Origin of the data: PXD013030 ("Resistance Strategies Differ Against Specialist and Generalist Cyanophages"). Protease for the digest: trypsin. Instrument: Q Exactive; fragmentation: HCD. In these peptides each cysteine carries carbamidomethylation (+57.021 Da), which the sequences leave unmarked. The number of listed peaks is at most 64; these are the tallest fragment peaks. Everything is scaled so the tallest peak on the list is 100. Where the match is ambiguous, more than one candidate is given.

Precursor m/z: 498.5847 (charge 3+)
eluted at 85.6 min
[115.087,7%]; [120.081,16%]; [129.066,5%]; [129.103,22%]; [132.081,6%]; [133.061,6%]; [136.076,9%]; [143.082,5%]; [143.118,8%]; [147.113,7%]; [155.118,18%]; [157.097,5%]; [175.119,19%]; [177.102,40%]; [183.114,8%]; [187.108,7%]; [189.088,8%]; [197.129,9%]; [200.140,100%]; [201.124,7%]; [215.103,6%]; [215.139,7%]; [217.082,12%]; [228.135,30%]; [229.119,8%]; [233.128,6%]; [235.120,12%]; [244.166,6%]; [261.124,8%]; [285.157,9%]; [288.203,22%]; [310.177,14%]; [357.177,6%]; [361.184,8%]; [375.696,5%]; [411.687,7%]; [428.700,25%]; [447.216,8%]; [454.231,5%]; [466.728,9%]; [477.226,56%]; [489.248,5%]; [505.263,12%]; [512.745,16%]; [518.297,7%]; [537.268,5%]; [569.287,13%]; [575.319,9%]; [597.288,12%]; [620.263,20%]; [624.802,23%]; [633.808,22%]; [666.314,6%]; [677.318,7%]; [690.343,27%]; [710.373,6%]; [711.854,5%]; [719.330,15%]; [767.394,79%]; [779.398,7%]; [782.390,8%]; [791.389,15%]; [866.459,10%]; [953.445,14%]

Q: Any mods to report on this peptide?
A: No reportable modification.

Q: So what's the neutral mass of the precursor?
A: The expression (m/z − 1.00728) × 3 evaluates to 1492.732 Da.

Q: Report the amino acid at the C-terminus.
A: R, that is, arginine.

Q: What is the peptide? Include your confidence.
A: AGVEIAPHVGSDGER 99%

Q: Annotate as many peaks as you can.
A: 200.140 [a3] | 477.226 [y9 2+] | 228.135 [b3] | 428.700 [y8 2+] | 624.802 [y12-H2O 2+] | 633.808 [y12 2+] | 129.103 [int(GV-CO)] | 620.263 [y6] | 175.119 [y1] | 512.745 [y10 2+] | 719.330 [y7] | 953.445 [y9] | 569.287 [y11 2+] | 235.120 [int(PH)] | 229.119 [int(VE)] | 361.184 [y3] | 201.124 [int(VE-CO)] | 357.177 [b4] | 157.097 [int(GV)] | 711.854 [y14 2+] | 129.066 [b2]